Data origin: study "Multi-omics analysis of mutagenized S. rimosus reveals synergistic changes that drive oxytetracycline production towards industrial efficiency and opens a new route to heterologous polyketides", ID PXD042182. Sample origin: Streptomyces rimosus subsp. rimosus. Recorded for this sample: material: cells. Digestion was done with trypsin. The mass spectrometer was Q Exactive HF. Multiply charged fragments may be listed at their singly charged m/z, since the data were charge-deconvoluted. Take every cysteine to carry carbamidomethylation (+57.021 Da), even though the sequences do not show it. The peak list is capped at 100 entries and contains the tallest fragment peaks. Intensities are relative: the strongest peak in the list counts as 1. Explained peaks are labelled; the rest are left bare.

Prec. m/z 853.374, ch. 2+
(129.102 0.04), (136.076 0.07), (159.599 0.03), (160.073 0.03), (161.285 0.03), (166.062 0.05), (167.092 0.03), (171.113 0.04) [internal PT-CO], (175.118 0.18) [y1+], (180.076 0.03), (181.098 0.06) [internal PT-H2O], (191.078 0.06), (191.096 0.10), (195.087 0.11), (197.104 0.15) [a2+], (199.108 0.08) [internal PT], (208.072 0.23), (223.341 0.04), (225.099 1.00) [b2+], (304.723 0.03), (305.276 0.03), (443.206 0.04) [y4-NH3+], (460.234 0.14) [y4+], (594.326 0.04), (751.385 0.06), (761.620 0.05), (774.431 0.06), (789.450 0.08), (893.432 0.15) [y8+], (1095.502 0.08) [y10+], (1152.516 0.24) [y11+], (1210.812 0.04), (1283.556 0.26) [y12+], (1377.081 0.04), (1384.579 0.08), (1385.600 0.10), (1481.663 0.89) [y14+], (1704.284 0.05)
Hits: {"SHPTMGSDTFNAPGMR": "99%"}
Modifications: none
Monoisotopic mass: 1704.7348 Da
Explained intensity: 68%
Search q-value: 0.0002
From protein: Pimeloyl-[acyl-carrier protein] synthase (bioI2, A0ABY3YTI3)
Location: 62-77
Protein's organism: Streptomyces rimosus
Measured neutral mass: 1704.733 Da
Residues the ladder does not order: S1-H2, P3-T4, S7-D8, T9-A12, P13-M15